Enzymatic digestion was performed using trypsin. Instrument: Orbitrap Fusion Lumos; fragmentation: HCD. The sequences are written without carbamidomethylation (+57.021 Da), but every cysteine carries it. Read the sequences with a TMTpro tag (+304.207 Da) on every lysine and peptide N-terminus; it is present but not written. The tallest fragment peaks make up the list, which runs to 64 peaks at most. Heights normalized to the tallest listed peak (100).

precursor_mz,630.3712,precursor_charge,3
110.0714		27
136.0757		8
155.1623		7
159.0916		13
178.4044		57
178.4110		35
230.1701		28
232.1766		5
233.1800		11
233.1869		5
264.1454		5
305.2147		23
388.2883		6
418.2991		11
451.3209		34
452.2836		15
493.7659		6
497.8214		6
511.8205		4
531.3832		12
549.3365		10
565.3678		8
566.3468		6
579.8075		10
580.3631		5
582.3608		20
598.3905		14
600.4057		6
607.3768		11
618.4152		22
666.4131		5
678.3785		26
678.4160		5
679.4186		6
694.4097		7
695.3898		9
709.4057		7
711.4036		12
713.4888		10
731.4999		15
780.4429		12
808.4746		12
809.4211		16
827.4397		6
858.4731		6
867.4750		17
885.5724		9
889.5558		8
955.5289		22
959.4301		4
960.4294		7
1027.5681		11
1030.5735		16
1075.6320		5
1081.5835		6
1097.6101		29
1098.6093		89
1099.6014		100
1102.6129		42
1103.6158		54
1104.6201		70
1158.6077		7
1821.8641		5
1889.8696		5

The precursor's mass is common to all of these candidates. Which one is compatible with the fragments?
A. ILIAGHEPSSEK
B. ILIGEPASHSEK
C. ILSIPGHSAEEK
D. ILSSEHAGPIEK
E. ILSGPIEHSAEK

Pick C, ILSIPGHSAEEK. Matched b and y ion counts: 4 for A, 4 for B, 13 for C, 6 for D and 6 for E.

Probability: 99%
What each peak is: {"y(1)": 451.3209, "immonium H": 110.0714, "tag ion": 305.2147, "b(3)": 618.4152, "y(5)": 867.4750, "b(4)": 731.4999, "b(2)": 531.3832, "y(4)": 780.4429, "b(1)": 418.2991, "b(4)-H2O": 713.4888, "y(8)++": 579.8075, "b(6)": 885.5724, "y(8)": 1158.6077, "y(3)": 709.4057, "b(3)-H2O": 600.4057, "y(6)-H2O++": 493.7659, "y(2)": 580.3631, "b(7)++": 511.8205}